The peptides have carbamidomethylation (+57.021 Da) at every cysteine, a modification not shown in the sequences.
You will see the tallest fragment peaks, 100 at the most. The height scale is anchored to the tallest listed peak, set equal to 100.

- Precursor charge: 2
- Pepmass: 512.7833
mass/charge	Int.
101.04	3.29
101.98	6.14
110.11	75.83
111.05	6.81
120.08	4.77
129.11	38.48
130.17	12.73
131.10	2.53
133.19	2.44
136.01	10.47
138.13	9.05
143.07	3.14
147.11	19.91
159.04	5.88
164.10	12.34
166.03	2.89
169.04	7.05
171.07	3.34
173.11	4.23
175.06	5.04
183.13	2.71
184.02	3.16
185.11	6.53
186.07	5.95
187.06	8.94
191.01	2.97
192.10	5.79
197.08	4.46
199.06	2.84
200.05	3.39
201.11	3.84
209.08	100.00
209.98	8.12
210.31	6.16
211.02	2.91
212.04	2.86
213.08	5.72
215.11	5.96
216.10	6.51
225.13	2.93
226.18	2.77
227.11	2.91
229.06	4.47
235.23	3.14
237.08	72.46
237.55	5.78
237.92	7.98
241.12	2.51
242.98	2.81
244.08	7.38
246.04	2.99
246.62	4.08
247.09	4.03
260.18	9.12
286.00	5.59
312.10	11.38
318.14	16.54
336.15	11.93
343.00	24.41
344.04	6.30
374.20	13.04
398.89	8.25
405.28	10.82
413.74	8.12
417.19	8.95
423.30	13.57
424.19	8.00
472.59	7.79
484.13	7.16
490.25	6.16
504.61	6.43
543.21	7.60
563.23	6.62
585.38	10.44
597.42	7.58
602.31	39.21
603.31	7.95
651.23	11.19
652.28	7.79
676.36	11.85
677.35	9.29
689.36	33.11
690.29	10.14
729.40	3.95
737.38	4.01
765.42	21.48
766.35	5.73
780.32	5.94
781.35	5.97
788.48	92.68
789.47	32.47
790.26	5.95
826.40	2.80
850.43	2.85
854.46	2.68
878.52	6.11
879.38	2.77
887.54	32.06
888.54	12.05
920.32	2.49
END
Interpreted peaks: 129.11 y(1)-18, 147.11 y(1), 209.08 a(2), 237.08 b(2), 260.18 y(2), 318.14 b(3)-18, 336.15 b(3), 374.20 y(3), 405.28 b(4)-18, 423.30 b(4), 585.38 y(5)-17, 602.31 y(5), 603.31 y(5) M+1, 651.23 b(6), 689.36 y(6), 690.29 y(6) M+1, 737.38 a(7), 765.42 b(7), 766.35 b(7) M+1, 788.48 y(7), 789.47 y(7) M+1, 878.52 b(8), 879.38 b(8) M+1, 887.54 y(8), 888.54 y(8) M+1
Likeliest peptide: HVVSPMNIK, 0.99
Chemical formula: C45H77N13O12S; Share of listed intensity explained: 55%; Bonds covered: 7 of 8; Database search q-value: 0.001; Organism: Arabidopsis thaliana; Residues the ladder does not order: P5-M6

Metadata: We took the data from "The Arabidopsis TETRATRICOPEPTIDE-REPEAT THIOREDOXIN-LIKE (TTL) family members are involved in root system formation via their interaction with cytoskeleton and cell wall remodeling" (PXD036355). The sample under study is from Arabidopsis thaliana. The sample: material: seedlings (2-week-old); extract: anti-GFP immunoprecipitate. Enzyme: trypsin. MS/MS acquired on Orbitrap Fusion. The fragment scans are low resolution (about ±0.5 m/z).